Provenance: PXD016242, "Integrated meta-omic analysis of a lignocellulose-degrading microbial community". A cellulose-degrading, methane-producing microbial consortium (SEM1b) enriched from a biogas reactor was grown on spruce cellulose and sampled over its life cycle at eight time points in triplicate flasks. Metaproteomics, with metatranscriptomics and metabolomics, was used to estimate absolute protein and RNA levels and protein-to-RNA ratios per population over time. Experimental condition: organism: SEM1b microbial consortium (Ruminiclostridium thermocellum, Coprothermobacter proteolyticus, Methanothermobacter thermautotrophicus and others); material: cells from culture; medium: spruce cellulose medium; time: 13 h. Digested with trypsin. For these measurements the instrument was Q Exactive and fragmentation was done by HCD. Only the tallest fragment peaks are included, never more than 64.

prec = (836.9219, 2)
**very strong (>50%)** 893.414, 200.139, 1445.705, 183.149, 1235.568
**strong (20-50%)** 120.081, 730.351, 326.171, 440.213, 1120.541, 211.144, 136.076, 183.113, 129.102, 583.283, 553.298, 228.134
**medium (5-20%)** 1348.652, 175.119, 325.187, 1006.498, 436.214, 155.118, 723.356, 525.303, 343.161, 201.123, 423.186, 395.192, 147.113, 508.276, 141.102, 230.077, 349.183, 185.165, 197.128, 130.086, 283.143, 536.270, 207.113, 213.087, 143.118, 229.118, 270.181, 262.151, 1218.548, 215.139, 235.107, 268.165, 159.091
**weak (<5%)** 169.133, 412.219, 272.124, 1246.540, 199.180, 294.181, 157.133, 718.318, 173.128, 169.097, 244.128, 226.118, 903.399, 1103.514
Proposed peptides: {"NLPIDNIYFFSSSR": "99%"}
Modified residues: none
Elemental formula: C77H113N19O23
Calculated mass: 1671.8257 Da
Explained intensity: 80%
Bonds covered: 12 of 13
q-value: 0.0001
Protein match: Aspartate-semialdehyde dehydrogenase (asd, A3DE16)
Species: Acetivibrio thermocellus
Order taken from the database: N1-L2
Peaks accounted for:
* 120.081 = immonium F
* 136.076 = immonium Y
* 175.119 = y1
* 183.149 = int LP-CO
* 200.139 = a2
* 201.123 = int ID-CO
* 207.113 = int FS-CO
* 211.144 = int LP
* 228.134 = b2
* 229.118 = int ID
* 230.077 = int DN
* 235.107 = int FS
* 262.151 = y2
* 325.187 = b3
* 326.171 = int PID
* 343.161 = int IDN
* 349.183 = y3
* 436.214 = y4
* 440.213 = int PIDN
* 525.303 = a5
* 536.270 = b5-NH3
* 553.298 = b5
* 583.283 = y5
* 723.356 = y12++
* 730.351 = y6
* 893.414 = y7
* 1006.498 = y8
* 1103.514 = y9-NH3
* 1120.541 = y9
* 1218.548 = y10-NH3
* 1235.568 = y10
* 1348.652 = y11
* 1445.705 = y12